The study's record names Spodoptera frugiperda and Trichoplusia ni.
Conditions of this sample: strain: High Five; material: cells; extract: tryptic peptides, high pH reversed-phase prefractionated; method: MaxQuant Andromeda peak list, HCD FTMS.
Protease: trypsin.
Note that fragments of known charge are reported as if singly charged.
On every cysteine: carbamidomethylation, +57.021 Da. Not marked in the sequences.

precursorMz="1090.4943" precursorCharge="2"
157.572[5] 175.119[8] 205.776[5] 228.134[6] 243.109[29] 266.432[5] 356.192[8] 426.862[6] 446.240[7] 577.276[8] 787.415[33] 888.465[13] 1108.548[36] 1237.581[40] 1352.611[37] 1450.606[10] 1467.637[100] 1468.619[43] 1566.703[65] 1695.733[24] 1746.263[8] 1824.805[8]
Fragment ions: y1 (175.119), y4 (446.240), y5 (577.276), y7 (787.415), y8 (888.465), y10 (1108.548), y11 (1237.581), y12 (1352.611), y13 (1467.637), y14 (1566.703), y15 (1695.733), y16 (1824.805), b3 (243.109), b4 (356.192), y13-NH3 (1450.606), NI internal (228.134)
Interpretation: GANIEEVN(deam)DEGYTPLMEAAR
Estimated confidence: 0.99
Molecular formula: C91H142N24O36S
Mass error: +0.1 ppm
Bond coverage: 13 of 19
Observed mass: 2178.974 Da
Order not fixed by the main ion series: G1-N3, G11-Y12, P14-L15, E17-A19